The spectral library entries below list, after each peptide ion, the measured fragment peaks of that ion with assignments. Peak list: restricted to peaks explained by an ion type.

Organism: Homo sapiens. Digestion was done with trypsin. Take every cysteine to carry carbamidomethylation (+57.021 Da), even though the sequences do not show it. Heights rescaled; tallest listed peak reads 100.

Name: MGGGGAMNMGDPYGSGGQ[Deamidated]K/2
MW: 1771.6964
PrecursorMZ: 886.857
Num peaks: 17
431.175 34 b6
534.251 97 y6
562.220 15 b7
659.228 15 b8-NH3
676.257 59 b8
697.319 16 y7
792.820 28 y17++
794.371 100 y8
807.289 29 b9
864.324 16 b10
878.345 26 precursor-NH3++
909.398 79 y9
961.335 15 b11-H2O
966.418 38 y10
979.334 30 b11
1097.462 61 y11
1211.498 35 y12
Certainty: 90%

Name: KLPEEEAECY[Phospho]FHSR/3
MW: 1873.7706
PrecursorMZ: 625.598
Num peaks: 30
242.183 5 b2
262.148 8 y2
322.209 5 b3-NH3
466.666 5 y6-NH3++
475.170 8 y6++
485.185 4 int. PEEE
539.691 18 y7++
545.205 27 y12+++
545.539 39 y12+++ isotope
546.281 12 y4
575.211 4 y8++
597.330 3 b5
619.593 13 precursor-H2O+++
639.736 5 y9++
685.261 4 int. PEEEAE
704.257 13 y10++
759.763 5 y11-H2O++
768.776 3 y11++
771.296 3 y5-H2O
789.300 11 y5
797.402 11 b7
817.302 100 y12++
873.842 13 y13++
908.448 3 b8-H2O
926.442 7 b8
949.345 15 y6
1078.378 3 y7
1086.463 3 b9
1149.435 5 y8
1278.445 4 y9
Certainty: 99%